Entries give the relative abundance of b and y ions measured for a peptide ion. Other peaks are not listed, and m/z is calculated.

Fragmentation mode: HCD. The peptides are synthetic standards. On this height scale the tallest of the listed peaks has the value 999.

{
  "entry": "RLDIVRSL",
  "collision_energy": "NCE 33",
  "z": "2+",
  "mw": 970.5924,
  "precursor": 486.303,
  "m_z": [132.102, 219.134, 270.192, 375.235, 377.240, 385.219, 420.756, 474.303, 498.303, 587.388, 597.372, 702.414, 815.499],
  "rel_int": [220, 310, 60, 50, 599, 999, 210, 220, 509, 849, 480, 480, 410],
  "ann": ["y1", "y2", "b2", "y3", "b6++", "b3", "b7++", "y4", "b4", "y5", "b5", "y6", "y7"]
}

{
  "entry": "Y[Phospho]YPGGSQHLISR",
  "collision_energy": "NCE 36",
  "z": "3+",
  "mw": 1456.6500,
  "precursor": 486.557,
  "m_z": [175.119, 262.151, 313.193, 375.235, 407.100, 420.738, 449.249, 477.759, 488.319, 526.286, 625.378, 753.437, 833.287, 840.469, 897.490, 954.512],
  "rel_int": [370, 370, 250, 659, 470, 80, 250, 579, 859, 879, 749, 160, 20, 110, 270, 999],
  "ann": ["y1", "y2", "y5++", "y3", "b2", "y7++", "y8++", "y9++", "y4", "y10++", "y5", "y6", "b7", "y7", "y8", "y9"]
}

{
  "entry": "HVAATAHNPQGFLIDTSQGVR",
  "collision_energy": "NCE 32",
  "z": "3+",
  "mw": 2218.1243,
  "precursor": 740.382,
  "m_z": [175.119, 237.135, 308.172, 331.209, 344.680, 379.209, 401.701, 450.228, 459.267, 480.257, 514.257, 542.768, 546.299, 551.294, 616.302, 647.347, 672.844, 688.353, 709.375, 729.386, 762.374, 766.397, 802.395, 834.926, 870.445, 875.458, 920.969, 956.487, 988.542, 992.006, 1041.540, 1135.611, 1192.632, 1320.691, 1417.743, 1531.786],
  "rel_int": [150, 999, 80, 70, 490, 80, 749, 110, 30, 40, 210, 400, 110, 360, 360, 569, 170, 190, 490, 70, 699, 30, 500, 100, 20, 719, 20, 90, 549, 539, 180, 210, 769, 110, 909, 130],
  "ann": ["y1", "b2", "b3", "y3", "b7++", "b4", "b8++", "b9++", "y4", "b5", "b10++", "b11++", "y5", "b6", "b12++", "y6", "b13++", "b7", "y13++", "b14++", "y7", "y14++", "b8", "y15++", "y16++", "y8", "y17++", "y18++", "y9", "y19++", "y20++", "y10", "y11", "y12", "y13", "y14"]
}

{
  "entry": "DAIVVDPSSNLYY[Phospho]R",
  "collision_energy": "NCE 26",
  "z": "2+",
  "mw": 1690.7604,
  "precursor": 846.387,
  "m_z": [175.119, 187.071, 300.155, 399.224, 418.149, 498.292, 540.232, 581.212, 597.745, 613.319, 647.279, 694.296, 696.813, 753.355, 808.339, 895.371, 982.403, 1079.456, 1194.483, 1293.551, 1392.620],
  "rel_int": [10, 80, 719, 559, 40, 150, 170, 60, 70, 50, 20, 30, 120, 30, 40, 40, 100, 999, 599, 430, 140],
  "ann": ["y1", "b2", "b3", "b4", "y2", "b5", "y8++", "y3", "y9++", "b6", "y10++", "y4", "y11++", "y12++", "y5", "y6", "y7", "y8", "y9", "y10", "y11"]
}

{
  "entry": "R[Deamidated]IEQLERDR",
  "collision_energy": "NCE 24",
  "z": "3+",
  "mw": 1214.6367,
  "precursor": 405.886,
  "m_z": [175.119, 223.627, 288.148, 344.690, 408.720, 473.241, 529.783],
  "rel_int": [20, 10, 20, 30, 180, 999, 230],
  "ann": ["y1", "y3++", "y4++", "y5++", "y6++", "y7++", "y8++"]
}

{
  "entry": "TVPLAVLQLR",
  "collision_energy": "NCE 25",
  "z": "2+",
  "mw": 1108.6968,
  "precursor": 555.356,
  "m_z": [201.123, 416.262, 455.298, 529.346, 628.414, 699.451, 812.535, 909.588],
  "rel_int": [60, 20, 999, 40, 30, 110, 20, 140],
  "ann": ["b2", "y3", "y8++", "y4", "y5", "y6", "y7", "y8"]
}

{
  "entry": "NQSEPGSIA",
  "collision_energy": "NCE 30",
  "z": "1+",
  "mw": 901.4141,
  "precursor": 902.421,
  "m_z": [243.109, 330.141, 444.245, 459.183, 700.290, 813.374],
  "rel_int": [270, 30, 999, 50, 40, 30],
  "ann": ["b2", "b3", "y5", "b4", "b7", "b8"]
}

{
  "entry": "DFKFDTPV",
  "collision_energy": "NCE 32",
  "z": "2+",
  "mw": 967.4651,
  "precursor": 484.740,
  "m_z": [118.086, 215.139, 263.103, 316.187, 377.674, 391.198, 538.266, 653.293, 706.377, 754.341],
  "rel_int": [80, 999, 70, 30, 10, 70, 90, 100, 70, 270],
  "ann": ["y1", "y2", "b2", "y3", "b6++", "b3", "b4", "b5", "y6", "b6"]
}